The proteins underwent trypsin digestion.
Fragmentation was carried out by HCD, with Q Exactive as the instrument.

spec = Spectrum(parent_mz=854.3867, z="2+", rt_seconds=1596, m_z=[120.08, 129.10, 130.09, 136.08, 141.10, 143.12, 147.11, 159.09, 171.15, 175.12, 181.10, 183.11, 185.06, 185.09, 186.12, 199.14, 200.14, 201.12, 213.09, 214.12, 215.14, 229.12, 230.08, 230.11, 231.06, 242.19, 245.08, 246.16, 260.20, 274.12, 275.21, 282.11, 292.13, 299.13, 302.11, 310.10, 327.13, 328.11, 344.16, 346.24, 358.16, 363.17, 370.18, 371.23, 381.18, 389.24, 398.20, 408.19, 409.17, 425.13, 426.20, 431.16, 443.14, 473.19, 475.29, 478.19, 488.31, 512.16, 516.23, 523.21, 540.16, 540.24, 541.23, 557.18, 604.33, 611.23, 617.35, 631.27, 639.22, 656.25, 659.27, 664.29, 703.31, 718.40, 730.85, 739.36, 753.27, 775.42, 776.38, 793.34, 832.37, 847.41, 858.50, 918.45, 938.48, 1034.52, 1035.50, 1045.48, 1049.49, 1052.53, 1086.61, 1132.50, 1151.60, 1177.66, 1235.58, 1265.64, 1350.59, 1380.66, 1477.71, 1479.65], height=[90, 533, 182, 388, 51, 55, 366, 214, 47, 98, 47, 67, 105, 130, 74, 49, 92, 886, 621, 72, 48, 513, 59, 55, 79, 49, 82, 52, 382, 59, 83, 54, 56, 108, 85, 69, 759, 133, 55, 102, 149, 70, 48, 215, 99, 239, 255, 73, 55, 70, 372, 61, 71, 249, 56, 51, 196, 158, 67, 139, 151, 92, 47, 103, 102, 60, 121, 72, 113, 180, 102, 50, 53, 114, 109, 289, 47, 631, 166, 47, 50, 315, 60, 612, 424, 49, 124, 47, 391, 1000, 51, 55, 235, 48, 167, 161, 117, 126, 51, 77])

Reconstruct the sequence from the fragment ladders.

From precursor m/z 854.3867 and charge 2+, the neutral mass comes to 1706.759 Da.

From a start of water plus a proton (19.018), the y ions read from the C-terminal end:
y1 147.11: +128.09 = K
y2 260.20: +113.09 = L/I
y3 389.24: +129.04 = E
y4 488.31: +99.07 = V
y5 617.35: +129.04 = E
y6 718.40: +101.05 = T
y7 775.42: +57.02 = G
y8 938.48: +163.06 = Y
y9 1052.53: +114.05 = N
y10 1151.60: +99.07 = V
y11 1265.64: +114.04 = N
y12 1380.66: +115.02 = D
y13 1477.71: +97.05 = P
Between the last y ion and the whole peptide (MH+): 230.06 = maybe D + D

b ions, from the N-terminus, starting at a proton (1.007):
b2 231.06: +230.05 = maybe D + D
b3 328.11: +97.05 = P
b4 443.14: +115.03 = D
b5 557.18: +114.04 = N
b6 656.25: +99.07 = V

The steps fix <gap 230.05>PDNVNYGTEVELK, where a mass stands for residues that they leave open. L is written for L/I.

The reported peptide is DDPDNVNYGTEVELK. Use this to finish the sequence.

230.05 Da is DD, whose residues add up to 230.054.
The peptide's calculated mass is 1706.764 Da.

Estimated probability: 99%
Fragment assignments:
| m/z | ion |
|---|---|
| 129.10 | y(1)-H2O |
| 130.09 | y(1)-NH3 |
| 136.08 | imm. Y |
| 147.11 | y(1) |
| 231.06 | b(2) |
| 242.19 | y(2)-H2O |
| 260.20 | y(2) |
| 310.10 | b(3)-H2O |
| 327.13 | internal PDN |
| 328.11 | b(3) |
| 358.16 | internal EVE |
| 371.23 | y(3)-H2O |
| 389.24 | y(3) |
| 425.13 | b(4)-H2O |
| 426.20 | internal PDNV |
| 443.14 | b(4) |
| 488.31 | y(4) |
| 540.16 | b(5)-NH3 |
| 540.24 | internal PDNVN |
| 557.18 | b(5) |
| 617.35 | y(5) |
| 639.22 | b(6)-NH3 |
| 656.25 | b(6) |
| 703.31 | internal PDNVNY |
| 718.40 | y(6) |
| 730.85 | y(13)-NH3 2+ |
| 739.36 | y(13) 2+ |
| 753.27 | b(7)-NH3 |
| 775.42 | y(7) |
| 938.48 | y(8) |
| 1034.52 | y(9)-H2O |
| 1035.50 | y(9)-NH3 |
| 1052.53 | y(9) |
| 1151.60 | y(10) |
| 1265.64 | y(11) |
| 1380.66 | y(12) |
| 1477.71 | y(13) |